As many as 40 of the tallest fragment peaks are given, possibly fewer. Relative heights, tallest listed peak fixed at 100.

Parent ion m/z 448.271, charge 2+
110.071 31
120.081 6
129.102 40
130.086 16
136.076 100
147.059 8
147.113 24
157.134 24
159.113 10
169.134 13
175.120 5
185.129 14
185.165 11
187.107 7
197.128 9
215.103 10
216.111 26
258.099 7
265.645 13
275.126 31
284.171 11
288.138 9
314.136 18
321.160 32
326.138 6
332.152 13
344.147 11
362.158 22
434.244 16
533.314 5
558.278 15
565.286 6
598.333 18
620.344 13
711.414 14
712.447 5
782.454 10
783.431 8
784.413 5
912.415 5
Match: LAISNLHK, near certain, 99%
Formula: C40H70N12O11; Monoisotopic mass: 894.5287 Da; Cleavages seen: 5 of 7; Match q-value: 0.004; Protein: Ribonucleoside-diphosphate reductase (101741714, A0A8R2ALM6); Protein positions: 88-95; Protein's organism: Bombyx mori; Neutral mass: 894.527 Da; Order not shown by the fragments: S4-L6
Matched peaks: 110.071 (imm H) | 129.102 (y1-H2O) | 130.086 (y1-NH3) | 147.113 (y1) | 157.134 (a2) | 185.129 (b2) | 284.171 (y2) | 598.333 (y5) | 711.414 (y6) | 782.454 (y7)

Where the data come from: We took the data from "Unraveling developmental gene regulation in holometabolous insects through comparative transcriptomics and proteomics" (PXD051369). Species: Bombyx mori. Conditions of this sample: material: whole animal; time: egg, freshly laid (white); stage: egg. Digestion enzyme: trypsin. Note that the data were acquired on Orbitrap Exploris 480 with HCD fragmentation.